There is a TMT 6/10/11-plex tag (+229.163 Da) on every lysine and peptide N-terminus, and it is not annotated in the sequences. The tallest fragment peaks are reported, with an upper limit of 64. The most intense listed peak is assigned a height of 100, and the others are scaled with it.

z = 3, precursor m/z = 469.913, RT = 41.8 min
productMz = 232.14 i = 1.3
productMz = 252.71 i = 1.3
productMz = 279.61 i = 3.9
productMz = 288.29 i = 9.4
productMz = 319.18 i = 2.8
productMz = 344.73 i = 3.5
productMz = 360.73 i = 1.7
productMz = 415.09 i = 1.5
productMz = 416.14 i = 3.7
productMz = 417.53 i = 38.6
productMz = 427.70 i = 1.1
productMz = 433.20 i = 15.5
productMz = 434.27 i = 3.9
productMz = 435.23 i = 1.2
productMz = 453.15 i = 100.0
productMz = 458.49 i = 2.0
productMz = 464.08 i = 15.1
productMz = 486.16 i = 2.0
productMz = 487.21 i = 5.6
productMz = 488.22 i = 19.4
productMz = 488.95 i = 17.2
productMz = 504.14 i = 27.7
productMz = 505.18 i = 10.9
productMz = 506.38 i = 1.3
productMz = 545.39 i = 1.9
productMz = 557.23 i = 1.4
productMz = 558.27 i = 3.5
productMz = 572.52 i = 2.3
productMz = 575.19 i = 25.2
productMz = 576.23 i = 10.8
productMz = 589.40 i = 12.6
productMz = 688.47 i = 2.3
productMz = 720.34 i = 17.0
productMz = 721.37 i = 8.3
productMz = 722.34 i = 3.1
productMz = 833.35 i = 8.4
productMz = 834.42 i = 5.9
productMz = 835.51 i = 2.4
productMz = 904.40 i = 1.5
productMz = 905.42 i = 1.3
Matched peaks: 319.18 y3 +SGR, 433.20 y4 +N, 504.14 y5 +A, 575.19 y6 +A, 288.29 y6++, 688.47 y7 +L, 344.73 y7++, 589.40 b3 +MID, 720.34 b4 +M, 833.35 b5 +L, 417.53 b5++, 453.15 b6++ +A, 488.22 b7++ +A, 416.14 y4-NH3, 487.21 y5-NH3, 558.27 y6-NH3, 464.08 prec-H2O+++, 434.27 y4 isotope, 505.18 y5 isotope, 576.23 y6 isotope, 721.37 b4 isotope, 834.42 b5 isotope
Hits:
  MIDMLAANSGR | 99%
Molecular formula: C55[13C]4H103N16[15N]O18S2
Monoisotopic mass: 1406.7213 Da
Matched intensity: 88%
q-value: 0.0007
Protein: Probable ATP-dependent RNA helicase DDX46 (DDX46, Q7L014)
Protein positions: 506-516
Protein's organism: Homo sapiens
Order not shown by the fragments: M1-D3, S9-R11

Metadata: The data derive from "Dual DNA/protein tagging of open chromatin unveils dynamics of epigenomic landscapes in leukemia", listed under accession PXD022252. The sample material stems from Homo sapiens. The sample: material: nuclear lysate; extract: streptavidin enrichment of biotin-tagged chromatin proteins. Proteolysis: trypsin. The peptide ions were fragmented by CID; the mass spectrometer was LTQ Orbitrap. Fragments were measured at unit resolution, so match them within 0.5 m/z.